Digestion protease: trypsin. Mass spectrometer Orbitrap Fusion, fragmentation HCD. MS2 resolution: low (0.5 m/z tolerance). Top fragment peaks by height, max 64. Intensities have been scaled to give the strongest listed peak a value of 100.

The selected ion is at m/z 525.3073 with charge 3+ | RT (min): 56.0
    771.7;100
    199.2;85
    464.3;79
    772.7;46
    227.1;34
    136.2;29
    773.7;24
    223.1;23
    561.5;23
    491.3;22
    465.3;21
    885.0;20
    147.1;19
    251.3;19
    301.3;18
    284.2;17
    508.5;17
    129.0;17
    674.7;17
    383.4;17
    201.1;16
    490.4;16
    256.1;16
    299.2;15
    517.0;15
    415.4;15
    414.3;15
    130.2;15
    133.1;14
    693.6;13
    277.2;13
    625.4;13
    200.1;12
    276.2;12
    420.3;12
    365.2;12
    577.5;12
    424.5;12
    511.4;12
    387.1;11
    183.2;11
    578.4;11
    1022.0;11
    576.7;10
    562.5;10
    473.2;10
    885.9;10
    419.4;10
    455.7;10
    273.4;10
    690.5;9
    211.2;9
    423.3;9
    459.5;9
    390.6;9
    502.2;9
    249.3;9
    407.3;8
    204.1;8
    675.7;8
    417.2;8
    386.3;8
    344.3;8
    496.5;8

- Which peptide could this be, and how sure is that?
  IIYYHIPIATLEK
Posterior probability: 99%

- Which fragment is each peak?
  y1 = 147.1; y2 = 276.2; y4 = 490.4; y5 = 561.5; y7 = 771.7; y7++ = 386.3; y9++ = 511.4; b2 = 227.1; b3 = 390.6; b5 = 690.5; a2 = 199.2; y11++ or y6 = 674.7; imm(Y) = 136.2; y5 M+1 = 562.5; y7 M+1 = 772.7

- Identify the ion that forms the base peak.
  The m/z 771.7 peak is y7, meaning the last 7 residues (PIATLEK), charge 1+.

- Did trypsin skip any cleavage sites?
  None.

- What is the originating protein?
  ABC transporter domain-containing protein (A0A8D0ZZY7), residues 764 to 776; it is shared, with other genes numbering 28.

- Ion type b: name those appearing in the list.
  b2, b3 and b5.